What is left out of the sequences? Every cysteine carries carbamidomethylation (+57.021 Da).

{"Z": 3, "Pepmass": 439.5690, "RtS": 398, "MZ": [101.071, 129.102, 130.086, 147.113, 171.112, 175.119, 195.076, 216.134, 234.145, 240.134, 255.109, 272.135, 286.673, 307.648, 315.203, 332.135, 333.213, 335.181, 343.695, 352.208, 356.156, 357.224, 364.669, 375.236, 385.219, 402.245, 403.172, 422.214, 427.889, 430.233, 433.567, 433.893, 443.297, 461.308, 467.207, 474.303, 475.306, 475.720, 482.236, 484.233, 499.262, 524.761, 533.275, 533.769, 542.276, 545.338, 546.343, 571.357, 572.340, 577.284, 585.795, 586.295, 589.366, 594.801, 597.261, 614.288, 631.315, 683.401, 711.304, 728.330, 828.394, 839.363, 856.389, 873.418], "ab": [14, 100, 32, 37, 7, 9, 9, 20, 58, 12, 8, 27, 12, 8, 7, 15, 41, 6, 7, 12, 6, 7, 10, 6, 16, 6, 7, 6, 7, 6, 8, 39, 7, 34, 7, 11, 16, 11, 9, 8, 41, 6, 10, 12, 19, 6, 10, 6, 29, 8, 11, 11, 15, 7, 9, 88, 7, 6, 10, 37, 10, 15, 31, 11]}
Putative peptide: N[+0.9840]RINDNQKVSK
Chance of being right: 0.99
Mods: deamidation on N1
Error: +0.6 ppm
Share of listed intensity explained: 82%
Taxon: Homo sapiens
Order taken from the database: N1-R2
Ion assignments: 129.102 is y1-18, 614.288 is b5, 234.145 is y2, 499.262 is b4, 333.213 is y3, 433.893 is prec-17^3, 147.113 is y1, 728.330 is b6, 461.308 is y4, 130.086 is y1-17, 856.389 is b7, 572.340 is y5-17, 272.135 is b2, 216.134 is y2-18, 542.276 is b9^2, 385.219 is b3, 589.366 is y5, 839.363 is b7-17, 101.071 is Imm-Q, 352.208 is y6^2, 286.673 is y5-17^2, 533.769 is b9-17^2, 585.795 is b10^2, 586.295 is a5, 364.669 is b6^2, 533.275 is b9-18^2, 828.394 is a7, 711.304 is b6-17, 597.261 is b5-17, 482.236 is b4-17, 255.109 is b2-17, 307.648 is b5^2, 484.233 is b8-17^2, 433.567 is prec-18^3, 577.284 is b10-17^2, 357.224 is a3, 343.695 is y6-17^2, 443.297 is y4-18, 315.203 is y3-18, 571.357 is y5-18, 356.156 is b6-17^2

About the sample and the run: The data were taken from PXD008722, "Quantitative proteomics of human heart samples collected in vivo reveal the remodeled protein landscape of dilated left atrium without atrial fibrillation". This sample is of Homo sapiens origin. Recorded for this sample: material: right atrium biopsy; clinical group: mitral valve regurgitation; fraction: 6. Proteolytic enzyme: trypsin. Acquired on Q Exactive with HCD.